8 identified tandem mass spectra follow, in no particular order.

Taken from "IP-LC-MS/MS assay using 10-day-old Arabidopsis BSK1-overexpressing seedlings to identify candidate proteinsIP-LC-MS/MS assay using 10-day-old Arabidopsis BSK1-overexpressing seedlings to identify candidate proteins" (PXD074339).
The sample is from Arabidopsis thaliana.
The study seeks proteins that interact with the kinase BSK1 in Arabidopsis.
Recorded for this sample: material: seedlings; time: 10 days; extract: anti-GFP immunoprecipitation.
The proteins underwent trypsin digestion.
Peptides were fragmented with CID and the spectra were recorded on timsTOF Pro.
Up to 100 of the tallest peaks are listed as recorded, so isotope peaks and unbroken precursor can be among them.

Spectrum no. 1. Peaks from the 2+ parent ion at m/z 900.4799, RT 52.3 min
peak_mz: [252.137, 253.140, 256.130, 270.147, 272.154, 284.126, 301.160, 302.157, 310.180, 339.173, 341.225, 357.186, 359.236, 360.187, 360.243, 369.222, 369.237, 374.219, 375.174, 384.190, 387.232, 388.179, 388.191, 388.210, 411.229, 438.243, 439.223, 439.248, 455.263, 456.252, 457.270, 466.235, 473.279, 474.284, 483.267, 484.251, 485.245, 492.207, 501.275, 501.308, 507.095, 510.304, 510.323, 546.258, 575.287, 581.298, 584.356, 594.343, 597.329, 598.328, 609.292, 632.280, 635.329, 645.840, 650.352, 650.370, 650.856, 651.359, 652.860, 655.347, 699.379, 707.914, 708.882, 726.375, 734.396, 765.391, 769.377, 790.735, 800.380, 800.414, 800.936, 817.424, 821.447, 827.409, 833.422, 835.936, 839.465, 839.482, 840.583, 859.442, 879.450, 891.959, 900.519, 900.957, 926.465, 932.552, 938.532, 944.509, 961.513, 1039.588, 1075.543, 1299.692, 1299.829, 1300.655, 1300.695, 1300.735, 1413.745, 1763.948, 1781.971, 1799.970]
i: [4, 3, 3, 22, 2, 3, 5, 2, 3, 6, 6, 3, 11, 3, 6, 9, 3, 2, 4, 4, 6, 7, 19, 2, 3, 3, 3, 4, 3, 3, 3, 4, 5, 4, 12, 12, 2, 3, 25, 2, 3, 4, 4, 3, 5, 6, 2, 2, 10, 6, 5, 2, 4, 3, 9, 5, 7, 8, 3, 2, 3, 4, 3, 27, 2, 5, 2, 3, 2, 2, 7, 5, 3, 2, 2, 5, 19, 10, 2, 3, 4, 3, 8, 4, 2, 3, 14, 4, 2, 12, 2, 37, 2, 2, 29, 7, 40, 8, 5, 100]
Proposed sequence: ISSVNPYTVLESSIYK
Chance of being right: 0.99
Formula: C82H130N18O27
Monoisotopic mass: 1798.9353 Da
Precursor mass error: +5.5 ppm
Explained intensity: 63%
Measured neutral mass: 1798.945 Da
Residues whose order the peaks leave open: I1-S2, S3-V4, P6-Y7, S13-I14, Y15-K16
Ion assignments: prec+ 1799.970 | y(12)+ 1413.745 | y(11)+ 1299.692 | y(11)+ iso1 1300.695 | y(6)+ 726.375 | b(5)+ 501.275 | b(3)-H2O+ 270.147 | y(7)+ 839.465 | y(8)+ 938.532 | y(9)+ 1039.588 | b(5)-H2O+ 483.267 | b(5)-NH3+ 484.251 | a(4)+ 359.236 | y(5)+ 597.329 | y(11)++ 650.352 | b(4)-H2O+ 369.222 | y(11)++ iso2 651.359 | y(11)++ iso1 650.856 | b(4)+ 387.232 | y(5)+ iso1 598.328 | b(6)-NH3+ 581.298 | a(4)+ iso1 360.243 | a(5)+ 473.279 | int. NPY 375.174 | y(4)+ 510.304 | y(2)+ 310.180 | y(7)-H2O+ 821.447 | prec-NH3++ 891.959 | b(9)+ 961.513 | y(14)++ 800.414

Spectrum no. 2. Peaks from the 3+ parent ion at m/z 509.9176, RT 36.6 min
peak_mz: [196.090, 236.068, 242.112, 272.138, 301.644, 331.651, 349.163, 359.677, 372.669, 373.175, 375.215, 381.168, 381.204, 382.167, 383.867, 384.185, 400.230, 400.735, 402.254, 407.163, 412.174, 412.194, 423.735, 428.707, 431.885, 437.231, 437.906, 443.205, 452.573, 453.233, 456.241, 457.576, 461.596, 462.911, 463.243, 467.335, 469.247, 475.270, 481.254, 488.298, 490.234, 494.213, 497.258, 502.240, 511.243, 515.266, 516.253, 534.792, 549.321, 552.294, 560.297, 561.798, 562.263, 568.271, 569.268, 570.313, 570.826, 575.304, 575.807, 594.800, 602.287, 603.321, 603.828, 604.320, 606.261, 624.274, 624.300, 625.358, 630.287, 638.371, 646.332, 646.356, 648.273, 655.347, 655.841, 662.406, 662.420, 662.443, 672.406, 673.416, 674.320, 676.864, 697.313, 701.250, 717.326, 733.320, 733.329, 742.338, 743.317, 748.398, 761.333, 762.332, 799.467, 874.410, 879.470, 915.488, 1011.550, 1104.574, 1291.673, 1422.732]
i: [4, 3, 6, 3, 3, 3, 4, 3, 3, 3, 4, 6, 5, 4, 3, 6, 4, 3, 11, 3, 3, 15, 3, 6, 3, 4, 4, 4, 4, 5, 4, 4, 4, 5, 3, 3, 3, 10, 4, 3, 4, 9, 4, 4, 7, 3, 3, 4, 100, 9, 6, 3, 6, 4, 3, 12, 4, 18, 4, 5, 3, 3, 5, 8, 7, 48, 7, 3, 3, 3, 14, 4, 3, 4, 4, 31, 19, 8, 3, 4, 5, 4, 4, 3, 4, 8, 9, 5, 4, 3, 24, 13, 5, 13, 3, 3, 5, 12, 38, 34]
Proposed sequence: (+42.01)-SAMGAGPDHLFNLR
Chance of being right: 0.99
Formula: C66H102N20O20S
Monoisotopic mass: 1526.7300 Da
Precursor mass error: +0.6 ppm
Explained intensity: 24%
Measured neutral mass: 1526.731 Da
Residues whose order the peaks leave open: S1-G4, P7-D8, N12-R14
Ion assignments: y(4)+ 549.321 | y(5)+ 662.406 | y(10)++ 570.313 | y(3)+ 402.254 | y(6)+ 799.467 | y(8)+ 1011.550 | b(10)++ 490.234 | y(9)++ 534.792 | y(12)-H2O++ 655.347 | y(6)++ 400.230 | y(10)-NH3++ 561.798 | y(6)++ iso1 400.735

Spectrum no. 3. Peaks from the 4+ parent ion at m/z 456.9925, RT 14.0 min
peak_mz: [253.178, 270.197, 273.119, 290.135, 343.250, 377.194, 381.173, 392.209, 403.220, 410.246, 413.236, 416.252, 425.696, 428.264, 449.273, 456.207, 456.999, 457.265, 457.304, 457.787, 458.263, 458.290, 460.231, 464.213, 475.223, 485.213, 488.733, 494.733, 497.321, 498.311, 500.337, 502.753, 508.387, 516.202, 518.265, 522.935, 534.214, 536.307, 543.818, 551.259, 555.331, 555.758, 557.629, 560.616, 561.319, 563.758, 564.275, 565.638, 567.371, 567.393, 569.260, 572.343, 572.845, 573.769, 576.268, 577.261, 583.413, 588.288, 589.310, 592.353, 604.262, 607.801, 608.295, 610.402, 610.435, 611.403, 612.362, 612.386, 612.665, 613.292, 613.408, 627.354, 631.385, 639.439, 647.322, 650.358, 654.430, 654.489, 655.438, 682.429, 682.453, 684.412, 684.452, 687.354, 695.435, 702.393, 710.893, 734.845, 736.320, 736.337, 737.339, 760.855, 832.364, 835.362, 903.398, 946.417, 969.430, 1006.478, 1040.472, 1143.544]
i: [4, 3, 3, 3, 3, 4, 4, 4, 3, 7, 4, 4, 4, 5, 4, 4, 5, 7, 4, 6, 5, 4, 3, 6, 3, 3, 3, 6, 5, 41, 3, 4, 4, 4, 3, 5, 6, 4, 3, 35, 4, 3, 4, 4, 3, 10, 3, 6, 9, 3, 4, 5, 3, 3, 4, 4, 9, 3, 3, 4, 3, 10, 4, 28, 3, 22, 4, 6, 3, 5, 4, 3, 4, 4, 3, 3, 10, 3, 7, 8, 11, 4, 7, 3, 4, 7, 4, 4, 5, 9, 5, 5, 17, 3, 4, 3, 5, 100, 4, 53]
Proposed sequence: LRVELAHGGRGQSSSDR
Chance of being right: 0.90
Formula: C73H125N29O26
Monoisotopic mass: 1823.9351 Da
Precursor mass error: +3.2 ppm
Explained intensity: 38%
Measured neutral mass: 1823.941 Da
Residues whose order the peaks leave open: L1-R2, V3-E4, L5-A6, G9-R10, G11-S13, S14-R17
Ion assignments: y(10)+ 1006.478 | y(11)+ 1143.544 | b(4)+ 498.311 | y(11)-NH3++ 563.758 | a(6)+ 654.430 | b(6)+ 682.429 | b(7)++ 410.246 | a(6)+ iso1 655.438 | y(10)-H2O++ 494.733 | y(5)-NH3+ 534.214 | y(4)+ 464.213 | y(7)+ 736.320 | b(10)-H2O++ 536.307 | b(2)+ 270.197 | y(9)++ 475.223 | y(2)-NH3+ 273.119

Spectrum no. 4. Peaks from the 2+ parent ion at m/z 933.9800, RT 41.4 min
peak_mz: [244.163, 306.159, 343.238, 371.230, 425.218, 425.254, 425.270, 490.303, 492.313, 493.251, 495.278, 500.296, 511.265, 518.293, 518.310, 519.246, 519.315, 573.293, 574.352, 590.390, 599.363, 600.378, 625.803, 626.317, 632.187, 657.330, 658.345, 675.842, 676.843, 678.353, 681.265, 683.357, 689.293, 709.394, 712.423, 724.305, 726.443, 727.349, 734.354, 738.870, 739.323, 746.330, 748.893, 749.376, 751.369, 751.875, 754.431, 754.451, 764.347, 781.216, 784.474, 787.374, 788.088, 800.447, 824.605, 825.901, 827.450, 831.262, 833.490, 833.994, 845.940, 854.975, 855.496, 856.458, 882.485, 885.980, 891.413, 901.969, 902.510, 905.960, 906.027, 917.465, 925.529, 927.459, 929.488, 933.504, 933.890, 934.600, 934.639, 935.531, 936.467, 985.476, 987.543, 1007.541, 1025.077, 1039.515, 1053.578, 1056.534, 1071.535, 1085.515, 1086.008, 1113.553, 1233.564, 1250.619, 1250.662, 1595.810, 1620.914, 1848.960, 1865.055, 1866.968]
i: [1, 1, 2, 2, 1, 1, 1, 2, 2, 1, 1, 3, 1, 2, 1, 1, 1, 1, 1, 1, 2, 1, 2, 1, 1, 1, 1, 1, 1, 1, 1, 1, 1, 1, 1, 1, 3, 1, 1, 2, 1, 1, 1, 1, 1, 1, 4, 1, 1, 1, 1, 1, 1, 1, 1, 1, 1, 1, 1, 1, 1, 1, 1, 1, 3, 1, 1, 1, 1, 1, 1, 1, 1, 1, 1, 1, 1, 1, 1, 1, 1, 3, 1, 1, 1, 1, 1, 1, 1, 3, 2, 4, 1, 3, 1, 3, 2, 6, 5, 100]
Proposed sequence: GTIVFVHGAPTQSFSYR
Chance of being right: 0.90
Formula: C86H127N23O24
Monoisotopic mass: 1865.9424 Da
Precursor mass error: +1.6 ppm
Explained intensity: 64%
Measured neutral mass: 1865.945 Da
Residues whose order the peaks leave open: G1-I3, P10-T11, Q12-F14, S15-R17
Ion assignments: prec+ 1866.968 | y(10)+ 1113.553 | b(7)+ 754.431 | y(8)+ 985.476 | b(9)+ 882.485 | y(14)+ 1595.810 | b(5)-H2O+ 500.296 | y(11)+ 1250.619 | y(11)++ 625.803 | b(5)+ 518.293 | b(6)-H2O+ 599.363 | a(5)+ 490.303 | b(4)+ 371.230 | a(4)+ 343.238 | y(9)+ 1056.534 | a(3)+ 244.163 | y(8)++ 493.251 | y(15)-H2O++ 845.940 | y(6)+ 787.374 | y(3)+ 425.218 | y(11)-NH3+ 1233.564

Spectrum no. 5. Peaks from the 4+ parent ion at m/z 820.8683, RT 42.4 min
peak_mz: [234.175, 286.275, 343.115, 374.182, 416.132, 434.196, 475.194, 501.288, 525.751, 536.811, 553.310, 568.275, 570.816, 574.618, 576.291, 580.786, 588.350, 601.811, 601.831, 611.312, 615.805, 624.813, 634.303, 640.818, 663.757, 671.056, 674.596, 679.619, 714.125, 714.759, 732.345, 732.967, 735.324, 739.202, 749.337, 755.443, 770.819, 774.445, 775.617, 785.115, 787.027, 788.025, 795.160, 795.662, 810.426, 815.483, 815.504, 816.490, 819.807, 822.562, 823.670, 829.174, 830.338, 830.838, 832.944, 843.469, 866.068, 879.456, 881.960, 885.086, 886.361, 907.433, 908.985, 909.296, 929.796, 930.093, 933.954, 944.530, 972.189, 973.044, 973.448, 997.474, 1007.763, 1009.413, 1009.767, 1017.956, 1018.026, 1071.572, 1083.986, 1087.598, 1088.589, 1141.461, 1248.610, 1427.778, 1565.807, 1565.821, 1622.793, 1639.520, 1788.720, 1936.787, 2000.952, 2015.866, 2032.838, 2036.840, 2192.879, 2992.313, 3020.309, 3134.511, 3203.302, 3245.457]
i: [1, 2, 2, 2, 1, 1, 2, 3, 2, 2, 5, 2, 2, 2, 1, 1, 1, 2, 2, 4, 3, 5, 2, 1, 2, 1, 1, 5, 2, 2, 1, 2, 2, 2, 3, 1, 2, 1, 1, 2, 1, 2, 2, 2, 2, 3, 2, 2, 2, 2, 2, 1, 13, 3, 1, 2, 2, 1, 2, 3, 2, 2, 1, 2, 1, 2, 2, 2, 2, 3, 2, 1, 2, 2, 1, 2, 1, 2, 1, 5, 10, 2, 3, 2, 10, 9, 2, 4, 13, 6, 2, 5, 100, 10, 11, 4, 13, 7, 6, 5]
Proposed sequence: FLADRLVEGSC(+57.02)PFEGC(+57.02)NYDSARGDQC(+57.02)EK
Chance of being right: 0.90
Formula: C136H206N40O49S3
Monoisotopic mass: 3279.4019 Da
Precursor mass error: +12.8 ppm
Explained intensity: 48%
Measured neutral mass: 3279.444 Da
Residues whose order the peaks leave open: F1-L2, A3-V7, P12-F13, G15-D19, S20-K28
Ion assignments: y(17)+ 2032.838 | y(26)+ 3020.309 | y(15)+ 1788.720 | y(14)++ 830.338 | y(18)+ 2192.879 | b(10)+ 1088.589 | b(11)++ 624.813 | y(14)++ iso1 830.838 | b(11)+ 1248.610 | b(7)+ 815.483 | b(9)++ 501.288 | b(11)-H2O++ 615.805 | b(7)+ iso1 816.490 | y(15)-NH3++ 886.361 | b(8)+ 944.530 | y(9)++ 525.751 | b(10)-NH3+ 1071.572

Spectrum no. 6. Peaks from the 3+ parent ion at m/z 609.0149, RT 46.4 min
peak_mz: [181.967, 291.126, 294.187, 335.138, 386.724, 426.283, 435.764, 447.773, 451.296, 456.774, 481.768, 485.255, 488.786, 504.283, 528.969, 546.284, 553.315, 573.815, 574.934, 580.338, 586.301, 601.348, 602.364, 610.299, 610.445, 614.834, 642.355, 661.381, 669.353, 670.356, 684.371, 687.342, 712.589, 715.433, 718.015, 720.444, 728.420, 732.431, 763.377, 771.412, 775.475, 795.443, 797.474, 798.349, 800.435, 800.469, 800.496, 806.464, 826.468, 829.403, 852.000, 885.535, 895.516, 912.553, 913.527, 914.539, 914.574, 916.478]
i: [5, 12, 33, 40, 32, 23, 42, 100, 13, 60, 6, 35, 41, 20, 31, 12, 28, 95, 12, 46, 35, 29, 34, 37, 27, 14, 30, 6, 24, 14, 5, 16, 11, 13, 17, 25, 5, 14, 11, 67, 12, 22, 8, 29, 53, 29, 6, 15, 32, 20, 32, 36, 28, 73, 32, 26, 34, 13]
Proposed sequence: GTRGDVTILPTLVVNNR
Chance of being right: 0.90
Formula: C78H137N25O25
Monoisotopic mass: 1824.0217 Da
Precursor mass error: +0.6 ppm
Explained intensity: 29%
Measured neutral mass: 1824.023 Da
Residues whose order the peaks leave open: G1-V6, P10-L12, V13-R17
Ion assignments: y(8)-H2O++ 447.773 | y(8)+ 912.553 | y(8)++ 456.774 | b(8)+ 800.435 | y(4)-NH3+ 485.255 | b(6)+ 586.301 | b(9)+ 913.527 | y(5)+ 601.348 | b(9)-H2O+ 895.516 | b(7)+ 687.342 | y(7)-H2O+ 797.474

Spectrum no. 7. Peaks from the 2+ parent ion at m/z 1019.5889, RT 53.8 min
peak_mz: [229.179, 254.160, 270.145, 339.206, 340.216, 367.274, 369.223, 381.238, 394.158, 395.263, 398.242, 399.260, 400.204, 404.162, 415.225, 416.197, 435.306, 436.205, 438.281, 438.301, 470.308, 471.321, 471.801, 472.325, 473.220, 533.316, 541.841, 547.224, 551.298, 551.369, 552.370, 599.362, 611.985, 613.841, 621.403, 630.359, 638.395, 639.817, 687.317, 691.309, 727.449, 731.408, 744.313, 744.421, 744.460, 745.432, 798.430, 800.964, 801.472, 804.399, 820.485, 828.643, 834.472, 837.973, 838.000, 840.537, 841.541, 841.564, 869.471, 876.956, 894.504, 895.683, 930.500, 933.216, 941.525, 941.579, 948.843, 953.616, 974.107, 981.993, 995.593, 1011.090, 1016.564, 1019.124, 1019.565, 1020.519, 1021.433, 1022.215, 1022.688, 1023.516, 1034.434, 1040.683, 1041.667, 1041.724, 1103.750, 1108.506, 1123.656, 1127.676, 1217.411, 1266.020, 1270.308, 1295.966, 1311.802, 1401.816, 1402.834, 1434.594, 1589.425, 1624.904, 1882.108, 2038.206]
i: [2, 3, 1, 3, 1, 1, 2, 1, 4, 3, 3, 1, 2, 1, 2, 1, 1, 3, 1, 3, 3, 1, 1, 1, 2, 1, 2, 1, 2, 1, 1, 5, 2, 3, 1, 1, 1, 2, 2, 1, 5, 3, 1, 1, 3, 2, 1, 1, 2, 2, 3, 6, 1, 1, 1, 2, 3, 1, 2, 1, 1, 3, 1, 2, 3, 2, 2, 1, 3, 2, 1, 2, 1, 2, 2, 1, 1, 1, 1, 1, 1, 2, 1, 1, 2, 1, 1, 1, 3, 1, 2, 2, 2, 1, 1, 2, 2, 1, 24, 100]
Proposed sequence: GVPIAISC(+57.02)LSSLLKEPVVR
Chance of being right: 0.90
Formula: C91H160N24O26S
Monoisotopic mass: 2037.1656 Da
Precursor mass error: -1.2 ppm
Explained intensity: 17%
Measured neutral mass: 2037.163 Da
Residues whose order the peaks leave open: G1-V2, P3-A5, P16-R19
Ion assignments: y(17)+ 1882.108 | y(5)+ 599.362 | y(6)+ 727.449 | y(4)+ 470.308 | y(7)+ 840.537 | y(14)++ iso1 801.472 | prec-NH3++ 1011.090 | b(7)+ 638.395 | b(5)+ 438.281 | b(6)+ 551.369 | y(14)++ 800.964 | y(13)++ 744.421 | b(8)+ 798.430 | y(8)+ 953.616 | y(10)+ 1127.676 | b(6)+ iso1 552.370

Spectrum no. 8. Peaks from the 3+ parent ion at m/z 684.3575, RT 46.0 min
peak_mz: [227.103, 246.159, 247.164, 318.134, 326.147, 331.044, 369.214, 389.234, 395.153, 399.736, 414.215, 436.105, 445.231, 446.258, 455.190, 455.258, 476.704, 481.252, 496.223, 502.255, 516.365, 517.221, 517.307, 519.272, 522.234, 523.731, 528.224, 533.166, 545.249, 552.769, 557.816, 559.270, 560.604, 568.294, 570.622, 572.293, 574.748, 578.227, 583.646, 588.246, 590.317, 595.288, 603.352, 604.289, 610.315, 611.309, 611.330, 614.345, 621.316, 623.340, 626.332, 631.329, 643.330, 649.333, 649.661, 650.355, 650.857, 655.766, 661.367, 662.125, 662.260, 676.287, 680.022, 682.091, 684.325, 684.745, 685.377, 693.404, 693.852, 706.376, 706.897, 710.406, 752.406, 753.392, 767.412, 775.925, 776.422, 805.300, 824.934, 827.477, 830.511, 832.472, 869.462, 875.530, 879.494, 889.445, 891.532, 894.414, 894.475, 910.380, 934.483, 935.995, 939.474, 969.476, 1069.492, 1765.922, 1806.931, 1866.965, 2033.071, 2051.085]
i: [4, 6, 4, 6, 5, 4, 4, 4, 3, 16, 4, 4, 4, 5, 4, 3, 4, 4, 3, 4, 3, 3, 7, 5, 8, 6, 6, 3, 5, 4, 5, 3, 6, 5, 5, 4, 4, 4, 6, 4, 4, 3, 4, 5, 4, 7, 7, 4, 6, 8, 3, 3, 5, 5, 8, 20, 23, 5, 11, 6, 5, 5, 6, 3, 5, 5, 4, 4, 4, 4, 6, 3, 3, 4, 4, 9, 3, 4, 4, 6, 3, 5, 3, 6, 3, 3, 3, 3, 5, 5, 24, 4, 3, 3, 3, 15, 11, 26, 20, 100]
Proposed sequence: ALTTDHIWSLDAPLRDAR
Chance of being right: 0.90
Formula: C90H143N27O28
Monoisotopic mass: 2050.0596 Da
Precursor mass error: -4.3 ppm
Explained intensity: 35%
Measured neutral mass: 2050.051 Da
Residues whose order the peaks leave open: A1-L2, T4-D5, W8-D11, A12-D16, A17-R18
Ion assignments: prec+ 2051.085 | y(16)+ 1866.965 | y(11)++ iso1 650.857 | y(11)++ 650.355 | y(7)++ 399.736 | y(15)+ 1765.922 | y(2)+ 246.159 | b(6)-H2O+ 621.316 | y(12)++ 706.897 | b(16)-H2O++ 894.475 | b(5)+ 502.255 | b(4)-H2O+ 369.214 | y(6)-NH3+ 710.406 | b(7)+ 752.406